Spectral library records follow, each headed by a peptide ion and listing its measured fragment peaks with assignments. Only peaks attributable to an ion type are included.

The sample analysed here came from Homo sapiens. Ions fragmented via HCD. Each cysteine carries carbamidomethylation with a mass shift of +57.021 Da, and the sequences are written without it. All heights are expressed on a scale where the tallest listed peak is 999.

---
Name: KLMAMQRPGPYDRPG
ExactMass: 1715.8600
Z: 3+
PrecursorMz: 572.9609
mz: [738.348, 794.891, 672.827, 329.193, 637.309, 567.287, 858.412, 136.076, 173.092, 225.160, 242.186, 101.108, 224.175, 101.072, 104.053]
intensity: [999, 626, 328, 127, 127, 126, 99, 70, 67, 66, 64, 53, 53, 31, 29]
ann: ["y13++", "y14++", "y12++", "y3", "y11++", "prec-NH3+++", "y8", "imm. Y", "y2", "b2-NH3", "b2", "a1", "b2-H2O", "imm. Q", "imm. M"]
Reliability: very strong